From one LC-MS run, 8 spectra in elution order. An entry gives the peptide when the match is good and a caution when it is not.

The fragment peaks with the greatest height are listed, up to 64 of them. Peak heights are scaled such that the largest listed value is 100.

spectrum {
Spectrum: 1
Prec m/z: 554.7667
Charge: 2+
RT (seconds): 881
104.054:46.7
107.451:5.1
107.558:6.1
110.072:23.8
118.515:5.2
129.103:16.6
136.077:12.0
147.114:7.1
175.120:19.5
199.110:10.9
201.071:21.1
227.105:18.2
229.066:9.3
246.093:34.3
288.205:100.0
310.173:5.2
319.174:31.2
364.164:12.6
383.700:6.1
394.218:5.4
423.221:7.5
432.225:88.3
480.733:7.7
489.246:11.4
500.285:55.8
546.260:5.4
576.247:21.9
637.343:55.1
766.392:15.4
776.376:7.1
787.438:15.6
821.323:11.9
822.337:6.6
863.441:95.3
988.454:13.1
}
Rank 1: MNPEHPDLR, 0.99
Assigned peaks:
175.120,y1
288.205,y2
500.285,y4
637.343,y5
319.174,y5++
766.392,y6
383.700,y6++
863.441,y7
432.225,y7++
489.246,y8++
246.093,b2
821.323,b7
310.173,y5-H2O++
423.221,y7-H2O++
480.733,y8-NH3++
229.066,b2-NH3
546.260,parent-NH3++
199.110,int(PE-CO)
227.105,int(PE)
364.164,int(PEH)
576.247,int(PEHPD)
104.054,imm. M
110.072,imm. H

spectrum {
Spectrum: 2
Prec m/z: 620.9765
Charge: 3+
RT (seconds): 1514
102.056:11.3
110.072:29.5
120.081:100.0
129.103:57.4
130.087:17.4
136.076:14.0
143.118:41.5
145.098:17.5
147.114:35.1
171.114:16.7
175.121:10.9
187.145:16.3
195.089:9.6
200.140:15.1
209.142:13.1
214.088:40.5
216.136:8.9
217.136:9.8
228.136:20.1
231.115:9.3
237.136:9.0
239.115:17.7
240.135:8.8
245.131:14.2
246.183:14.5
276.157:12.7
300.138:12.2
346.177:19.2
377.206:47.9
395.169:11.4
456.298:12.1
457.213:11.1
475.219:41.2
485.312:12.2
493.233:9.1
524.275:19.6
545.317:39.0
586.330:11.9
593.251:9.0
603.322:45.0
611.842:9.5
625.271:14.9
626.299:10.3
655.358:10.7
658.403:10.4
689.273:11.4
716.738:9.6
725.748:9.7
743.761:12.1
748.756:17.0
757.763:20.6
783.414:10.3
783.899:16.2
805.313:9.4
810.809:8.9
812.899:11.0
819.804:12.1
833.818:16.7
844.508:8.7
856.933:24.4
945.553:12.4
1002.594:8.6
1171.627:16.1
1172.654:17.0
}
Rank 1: FM[+15.9949]EQHPETSVLPMAVK at M+1, 0.90; alternatively FMEQH[+15.9949]PETSVLPMAVK at M+1, 0.10
The fragments leave the site open.
Assigned peaks for the first candidate:
147.114,y1
246.183,y2
545.317,y5
658.403,y6
844.508,y8
945.553,y9
586.330,y11++
783.414,y14++
856.933,y15++
689.273,b5
129.103,y1-H2O
130.087,y1-NH3
231.115,b2-CH4SO
593.251,b10-NH3++
300.138,int(PMA)
395.169,int(EQH)
102.056,imm. E
110.072,imm. H
120.081,imm. F

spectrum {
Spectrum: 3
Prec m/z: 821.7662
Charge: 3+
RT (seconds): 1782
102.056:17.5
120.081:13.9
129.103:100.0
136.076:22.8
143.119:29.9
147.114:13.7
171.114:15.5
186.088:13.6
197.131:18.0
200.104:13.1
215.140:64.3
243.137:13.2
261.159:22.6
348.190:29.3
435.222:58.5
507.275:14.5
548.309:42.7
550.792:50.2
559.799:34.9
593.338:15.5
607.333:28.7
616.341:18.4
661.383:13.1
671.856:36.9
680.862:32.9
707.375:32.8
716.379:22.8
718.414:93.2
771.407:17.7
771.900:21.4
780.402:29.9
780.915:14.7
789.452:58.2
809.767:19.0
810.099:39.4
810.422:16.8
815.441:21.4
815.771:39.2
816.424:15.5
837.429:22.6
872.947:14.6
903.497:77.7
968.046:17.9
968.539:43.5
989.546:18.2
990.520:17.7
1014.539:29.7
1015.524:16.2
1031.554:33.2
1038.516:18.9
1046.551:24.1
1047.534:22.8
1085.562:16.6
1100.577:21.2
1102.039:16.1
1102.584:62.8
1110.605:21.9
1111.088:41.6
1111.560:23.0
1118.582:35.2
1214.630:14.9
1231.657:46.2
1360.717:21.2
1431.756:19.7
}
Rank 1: EIKADRLYEIEAQNAGLLSSNK at M+1, 0.90
Assigned peaks:
147.114,y1
261.159,y2
348.190,y3
435.222,y4
548.309,y5
661.383,y6
718.414,y7
789.452,y8
903.497,y9
1031.554,y10
1102.584,y11
1046.551,y19++
1110.605,y20++
243.137,b2
989.546,b8
1118.582,b9
559.799,b9++
1231.657,b10
616.341,b10++
1360.717,b11
680.862,b11++
1431.756,b12
716.379,b12++
780.402,b13++
837.429,b14++
872.947,b15++
1014.539,b18++
129.103,y1-H2O
507.275,y10-H2O++
1085.562,y11-NH3
1100.577,b9-H2O
550.792,b9-H2O++
1214.630,b10-NH3
607.333,b10-H2O++
671.856,b11-H2O++
707.375,b12-H2O++
771.407,b13-H2O++
771.900,b13-NH3++
102.056,a1
215.140,a2
815.441,parent-H2O+++
815.771,parent-NH3+++
143.119,int(GL-CO)
171.114,int(GL)
186.088,int(NA)
200.104,int(AQ)
136.076,imm. Y

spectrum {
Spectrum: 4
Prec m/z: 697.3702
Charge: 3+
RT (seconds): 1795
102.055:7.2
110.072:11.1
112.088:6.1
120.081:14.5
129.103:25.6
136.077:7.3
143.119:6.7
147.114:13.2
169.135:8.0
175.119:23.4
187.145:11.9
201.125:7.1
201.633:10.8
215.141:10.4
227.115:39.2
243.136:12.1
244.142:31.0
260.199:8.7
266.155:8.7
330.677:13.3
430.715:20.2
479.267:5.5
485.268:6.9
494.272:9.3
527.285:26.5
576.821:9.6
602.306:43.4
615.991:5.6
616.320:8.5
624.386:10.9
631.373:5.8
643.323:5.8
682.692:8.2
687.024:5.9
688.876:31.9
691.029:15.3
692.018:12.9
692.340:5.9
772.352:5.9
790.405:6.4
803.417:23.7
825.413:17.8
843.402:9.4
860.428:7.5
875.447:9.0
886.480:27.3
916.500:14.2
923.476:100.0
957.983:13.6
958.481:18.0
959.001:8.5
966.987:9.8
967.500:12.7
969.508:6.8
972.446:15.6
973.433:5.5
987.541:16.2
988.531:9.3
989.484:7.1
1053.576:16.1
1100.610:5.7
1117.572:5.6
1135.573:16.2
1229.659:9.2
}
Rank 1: SRPVALFDTIEAEEEARR at M+1, 0.99
Assigned peaks:
175.119,y1
201.633,y3++
266.155,y4++
330.677,y5++
860.428,y7
430.715,y7++
989.484,y8
602.306,y10++
825.413,y14++
923.476,y16++
244.142,b2
624.386,b6
886.480,b8
987.541,b9
494.272,b9++
1100.610,b10
1229.659,b11
957.983,b17++
643.323,y5-NH3
772.352,y6-NH3
843.402,y7-NH3
972.446,y8-NH3
227.115,b2-NH3
969.508,b9-H2O
485.268,b9-H2O++
691.029,parent-H2O+++
187.145,int(TI-CO)
215.141,int(TI)
243.136,int(IE)
102.055,imm. E
112.088,imm. R-NH3
120.081,imm. F
958.481,b17++ M+1

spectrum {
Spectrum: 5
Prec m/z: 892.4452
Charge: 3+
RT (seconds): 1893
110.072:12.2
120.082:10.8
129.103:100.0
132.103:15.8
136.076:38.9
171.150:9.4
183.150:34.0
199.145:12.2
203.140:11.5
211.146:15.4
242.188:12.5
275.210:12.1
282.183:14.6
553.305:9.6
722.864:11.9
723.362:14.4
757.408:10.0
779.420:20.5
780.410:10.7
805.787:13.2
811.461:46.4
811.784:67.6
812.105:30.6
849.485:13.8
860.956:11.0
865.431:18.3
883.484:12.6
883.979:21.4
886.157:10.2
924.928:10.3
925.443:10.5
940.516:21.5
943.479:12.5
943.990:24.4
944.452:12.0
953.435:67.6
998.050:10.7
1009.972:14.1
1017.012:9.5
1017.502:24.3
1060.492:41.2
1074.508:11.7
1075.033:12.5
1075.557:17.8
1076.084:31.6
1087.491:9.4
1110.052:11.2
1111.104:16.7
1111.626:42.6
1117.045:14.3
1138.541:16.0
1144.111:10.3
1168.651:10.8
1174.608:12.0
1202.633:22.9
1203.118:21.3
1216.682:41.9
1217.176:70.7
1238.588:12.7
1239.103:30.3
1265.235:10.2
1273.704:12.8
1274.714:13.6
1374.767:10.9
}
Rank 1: VVAEGADFGVGLDGDADRIGVVDNTGR at M+1, 0.90
Assigned peaks:
722.864,y14++
865.431,y17++
943.479,y19++
1017.012,y20++
1074.508,y21++
1110.052,y22++
1138.541,y23++
1238.588,y25++
199.145,b2
171.150,a2
242.188,a3
120.082,imm. F
723.362,y14++ M+1

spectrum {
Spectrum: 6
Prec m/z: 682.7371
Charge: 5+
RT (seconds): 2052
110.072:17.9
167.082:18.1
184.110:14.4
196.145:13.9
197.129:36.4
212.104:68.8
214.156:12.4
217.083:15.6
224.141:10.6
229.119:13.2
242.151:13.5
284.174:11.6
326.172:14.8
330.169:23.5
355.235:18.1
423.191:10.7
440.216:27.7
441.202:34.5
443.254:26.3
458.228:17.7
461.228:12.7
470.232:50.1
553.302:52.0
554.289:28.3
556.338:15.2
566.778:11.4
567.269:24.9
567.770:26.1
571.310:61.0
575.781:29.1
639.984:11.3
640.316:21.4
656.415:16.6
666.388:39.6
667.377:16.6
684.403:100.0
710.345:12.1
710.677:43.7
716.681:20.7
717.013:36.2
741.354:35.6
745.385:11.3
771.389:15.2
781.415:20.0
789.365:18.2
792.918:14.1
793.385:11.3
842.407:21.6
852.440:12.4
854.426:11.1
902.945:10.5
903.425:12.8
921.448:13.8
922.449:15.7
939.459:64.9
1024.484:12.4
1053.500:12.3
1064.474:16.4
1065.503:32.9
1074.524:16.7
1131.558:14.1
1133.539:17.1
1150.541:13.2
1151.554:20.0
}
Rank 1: unassigned

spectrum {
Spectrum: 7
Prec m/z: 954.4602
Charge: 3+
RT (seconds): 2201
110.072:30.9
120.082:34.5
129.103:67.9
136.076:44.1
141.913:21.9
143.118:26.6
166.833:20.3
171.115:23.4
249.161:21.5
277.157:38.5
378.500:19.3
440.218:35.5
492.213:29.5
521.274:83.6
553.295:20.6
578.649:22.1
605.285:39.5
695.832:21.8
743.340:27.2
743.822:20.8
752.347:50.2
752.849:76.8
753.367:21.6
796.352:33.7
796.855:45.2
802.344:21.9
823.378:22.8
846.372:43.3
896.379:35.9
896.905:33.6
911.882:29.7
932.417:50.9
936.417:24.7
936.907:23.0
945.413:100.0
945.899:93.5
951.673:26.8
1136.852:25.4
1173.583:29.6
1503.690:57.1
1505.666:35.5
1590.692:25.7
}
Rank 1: IYADAAPGDAVLLSPGTSSFDQYPNYK at M+1, 0.55
Assigned peaks:
521.274,y4
1503.690,y13
752.347,y13++
1590.692,y14
277.157,b2
605.285,b6
945.413,b10
129.103,y1-H2O
743.340,y13-H2O++
743.822,y13-NH3++
249.161,a2
440.218,int(PGDAV)
120.082,imm. F
136.076,imm. Y
752.849,y13++ M+1

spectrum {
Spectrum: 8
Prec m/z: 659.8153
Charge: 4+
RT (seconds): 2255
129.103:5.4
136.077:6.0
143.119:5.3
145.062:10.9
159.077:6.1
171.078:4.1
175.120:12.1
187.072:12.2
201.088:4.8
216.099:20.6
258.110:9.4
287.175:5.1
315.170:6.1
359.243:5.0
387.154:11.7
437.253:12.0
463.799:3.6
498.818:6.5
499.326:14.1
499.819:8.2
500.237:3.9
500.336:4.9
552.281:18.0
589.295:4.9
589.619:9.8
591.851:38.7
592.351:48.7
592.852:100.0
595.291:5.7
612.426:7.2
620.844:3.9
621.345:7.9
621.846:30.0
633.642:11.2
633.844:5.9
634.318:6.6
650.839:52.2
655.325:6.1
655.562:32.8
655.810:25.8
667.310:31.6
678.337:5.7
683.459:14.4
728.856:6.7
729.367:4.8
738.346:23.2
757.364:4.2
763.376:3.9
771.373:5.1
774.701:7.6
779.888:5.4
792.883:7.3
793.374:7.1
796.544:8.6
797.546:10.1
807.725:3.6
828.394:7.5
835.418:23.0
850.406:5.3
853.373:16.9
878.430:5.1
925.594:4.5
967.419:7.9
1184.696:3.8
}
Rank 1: unknown

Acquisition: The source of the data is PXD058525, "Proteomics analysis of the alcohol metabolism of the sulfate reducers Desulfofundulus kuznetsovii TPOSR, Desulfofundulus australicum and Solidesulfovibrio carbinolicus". Sample details: material: cells; genotype: wild type; treatment: electron donor: methanol; dose: 20 mM; medium: sulfate basal medium with cobalt and vitamin B12; time: mid-exponential phase. The enzyme used for digestion was trypsin. MS/MS on Orbitrap Exploris 480, fragmentation by HCD.